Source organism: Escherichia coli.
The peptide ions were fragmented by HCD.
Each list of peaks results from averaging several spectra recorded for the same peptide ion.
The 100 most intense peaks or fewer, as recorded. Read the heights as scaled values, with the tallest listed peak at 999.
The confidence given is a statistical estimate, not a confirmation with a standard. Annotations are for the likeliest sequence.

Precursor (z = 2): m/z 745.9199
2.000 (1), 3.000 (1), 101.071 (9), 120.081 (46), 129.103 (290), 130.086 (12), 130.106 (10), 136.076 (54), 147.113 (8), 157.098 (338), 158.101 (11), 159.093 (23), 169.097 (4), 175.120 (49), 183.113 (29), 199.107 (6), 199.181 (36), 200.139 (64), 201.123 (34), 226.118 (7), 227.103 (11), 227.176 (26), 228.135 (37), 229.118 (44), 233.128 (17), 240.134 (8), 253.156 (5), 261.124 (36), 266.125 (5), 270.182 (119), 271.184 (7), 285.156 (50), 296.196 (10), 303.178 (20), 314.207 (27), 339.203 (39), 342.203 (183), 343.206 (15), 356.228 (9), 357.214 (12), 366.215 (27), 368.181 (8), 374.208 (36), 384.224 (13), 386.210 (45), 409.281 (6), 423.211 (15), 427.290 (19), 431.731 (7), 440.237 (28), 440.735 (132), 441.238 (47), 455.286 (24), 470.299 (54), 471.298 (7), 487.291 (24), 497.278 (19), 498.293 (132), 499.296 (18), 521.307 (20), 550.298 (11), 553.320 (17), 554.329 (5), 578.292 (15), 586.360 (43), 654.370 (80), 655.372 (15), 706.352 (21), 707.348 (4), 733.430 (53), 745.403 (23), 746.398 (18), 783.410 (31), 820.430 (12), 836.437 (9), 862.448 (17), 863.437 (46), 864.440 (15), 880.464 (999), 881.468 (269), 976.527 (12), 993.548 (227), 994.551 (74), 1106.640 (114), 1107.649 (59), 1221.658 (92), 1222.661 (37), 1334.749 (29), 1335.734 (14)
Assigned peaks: y1 +R = 175.120 | y2 +Q = 303.178 | y3 +H = 440.237 | y4 +L = 553.320 | y5 +T = 654.370 | y6 +E = 783.410 | y7 +P = 880.464 | y7^2+ = 440.735 | y8 +I = 993.548 | y8^2+ = 497.278 | y9 +I = 1106.640 | y10 +D = 1221.658 | y11 +L = 1334.749 | b1 +[Carbamyl]-I = 157.098 | b2 +L = 270.182 | b4 +DI = 498.293 | y3-NH3 = 423.211 | y7-H2O = 862.448 | y7-NH3 = 863.437 | y7-H2O^2+ = 431.731 | y8-NH3 = 976.527 | a1 = 129.103 | a3 = 357.214 | a4 = 470.299 | internal PE-CO = 199.107 | internal II-CO = 199.181 | internal LD-CO = 201.123 | internal PE = 227.103 | internal II = 227.176 | internal LD = 229.118 | internal HQ = 266.125 | internal LDI = 342.203 | internal IPET = 441.238 | internal LDII = 455.286 | internal PETLH = 578.292 | internal PETLHQ = 706.352 | imm(Q) = 101.071 | a1 isotope = 130.106 | b1 isotope = 158.101 | b2 isotope = 271.184 | internal LDI isotope = 343.206 | a4 isotope = 471.298 | b4 isotope = 499.296 | y4 isotope = 554.329 | y5 isotope = 655.372 | internal PETLHQ isotope = 707.348 | y7-NH3 isotope = 864.440 | y7 isotope = 881.468 | y8 isotope = 994.551 | y9 isotope = 1107.649 | y10 isotope = 1222.661 | y11 isotope = 1335.734
Potential peptides:
- [Carbamyl]-ILDIIPETLHQR [near certain, 99%]
Elemental formula: C66H111N19O20
Intensity explained: 82%
From protein: Fructose-1,6-bisphosphatase class 1 (fbp, P0A993)
Location: 297-308
Order not fixed by the main ion series: none